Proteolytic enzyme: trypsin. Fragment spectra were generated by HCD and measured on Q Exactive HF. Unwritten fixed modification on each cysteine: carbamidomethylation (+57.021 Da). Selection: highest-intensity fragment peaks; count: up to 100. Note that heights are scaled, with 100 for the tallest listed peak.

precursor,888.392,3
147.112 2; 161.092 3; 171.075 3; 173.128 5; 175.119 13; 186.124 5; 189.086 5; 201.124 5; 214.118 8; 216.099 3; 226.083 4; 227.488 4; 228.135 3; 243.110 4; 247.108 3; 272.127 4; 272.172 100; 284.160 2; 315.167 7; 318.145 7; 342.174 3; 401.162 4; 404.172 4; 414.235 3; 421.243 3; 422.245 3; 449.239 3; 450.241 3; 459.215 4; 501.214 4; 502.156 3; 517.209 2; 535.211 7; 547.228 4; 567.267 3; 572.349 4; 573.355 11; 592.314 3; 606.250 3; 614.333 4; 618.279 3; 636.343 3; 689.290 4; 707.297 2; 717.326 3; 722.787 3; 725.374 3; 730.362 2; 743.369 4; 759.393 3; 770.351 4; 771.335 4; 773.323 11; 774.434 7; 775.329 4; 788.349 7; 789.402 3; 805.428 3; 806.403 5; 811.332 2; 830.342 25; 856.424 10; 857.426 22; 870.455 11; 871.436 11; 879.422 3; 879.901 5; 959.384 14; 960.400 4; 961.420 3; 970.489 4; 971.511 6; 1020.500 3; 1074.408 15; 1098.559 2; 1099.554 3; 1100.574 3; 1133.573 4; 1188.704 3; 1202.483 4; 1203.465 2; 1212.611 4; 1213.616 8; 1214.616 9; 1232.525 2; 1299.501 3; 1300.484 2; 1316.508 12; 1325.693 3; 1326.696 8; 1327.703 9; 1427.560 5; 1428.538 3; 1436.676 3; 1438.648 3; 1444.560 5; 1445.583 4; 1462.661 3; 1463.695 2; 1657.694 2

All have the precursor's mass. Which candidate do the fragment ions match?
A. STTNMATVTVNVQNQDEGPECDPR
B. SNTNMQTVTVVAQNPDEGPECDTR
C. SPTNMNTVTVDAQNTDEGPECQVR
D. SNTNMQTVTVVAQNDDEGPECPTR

Answer: A

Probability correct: 0.99
Annotated peaks: 175.119 (y1); 272.172 (y2); 547.228 (y4); 773.323 (y6); 830.342 (y7); 959.384 (y8); 1074.408 (y9); 1202.483 (y10); 1316.508 (y11); 1444.560 (y12); 722.787 (y12++); 1657.694 (y14); 189.086 (b2); 404.172 (b4); 535.211 (b5); 606.250 (b6); 707.297 (b7); 1299.501 (y11-NH3); 1427.560 (y12-NH3); 171.075 (b2-H2O); 272.127 (b3-H2O); 517.209 (b5-H2O); 689.290 (b7-H2O); 788.349 (b8-H2O); 161.092 (a2); 173.128 (int TV-CO); 186.124 (int VN-CO); 201.124 (int TV); 214.118 (int VN); 216.099 (int TN); 228.135 (int VQ); 243.110 (int QN); 315.167 (int TVN); 342.174 (int NVQ); 414.235 (int VTVN); 502.156 (int PECD)